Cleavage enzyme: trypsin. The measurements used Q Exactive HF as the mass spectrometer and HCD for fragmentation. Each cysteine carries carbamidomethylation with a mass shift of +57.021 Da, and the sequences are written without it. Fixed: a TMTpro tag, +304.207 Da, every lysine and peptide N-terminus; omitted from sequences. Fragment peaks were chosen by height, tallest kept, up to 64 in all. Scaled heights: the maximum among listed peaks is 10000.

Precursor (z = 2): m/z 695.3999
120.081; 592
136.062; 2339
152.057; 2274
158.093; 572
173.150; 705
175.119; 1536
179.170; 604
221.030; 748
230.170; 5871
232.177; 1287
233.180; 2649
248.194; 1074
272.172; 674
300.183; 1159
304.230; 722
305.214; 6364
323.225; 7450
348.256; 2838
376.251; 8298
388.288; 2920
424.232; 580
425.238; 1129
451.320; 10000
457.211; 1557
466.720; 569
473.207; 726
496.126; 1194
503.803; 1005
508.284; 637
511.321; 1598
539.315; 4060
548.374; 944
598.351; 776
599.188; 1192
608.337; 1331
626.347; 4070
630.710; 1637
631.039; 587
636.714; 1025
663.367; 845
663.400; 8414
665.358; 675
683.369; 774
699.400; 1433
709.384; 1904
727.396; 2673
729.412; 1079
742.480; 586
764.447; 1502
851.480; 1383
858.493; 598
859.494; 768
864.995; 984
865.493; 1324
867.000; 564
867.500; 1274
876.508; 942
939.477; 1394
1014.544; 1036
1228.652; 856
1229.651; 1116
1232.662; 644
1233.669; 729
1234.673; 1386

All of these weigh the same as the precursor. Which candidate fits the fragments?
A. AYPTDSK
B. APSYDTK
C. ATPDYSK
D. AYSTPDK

Option D: AYSTPDK.

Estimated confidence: secure
Peak assignments: 305.214 -> intact tag, 348.256 -> a1+, 376.251 -> b1+, 451.320 -> y1+, 511.321 -> a2+, 539.315 -> b2+, 598.351 -> a3+, 608.337 -> b3-H2O+, 626.347 -> b3+, 663.400 -> y3+, 699.400 -> a4+, 709.384 -> b4-H2O+, 727.396 -> b4+, 764.447 -> y4+, 851.480 -> y5+, 939.477 -> b6+, 1014.544 -> y6+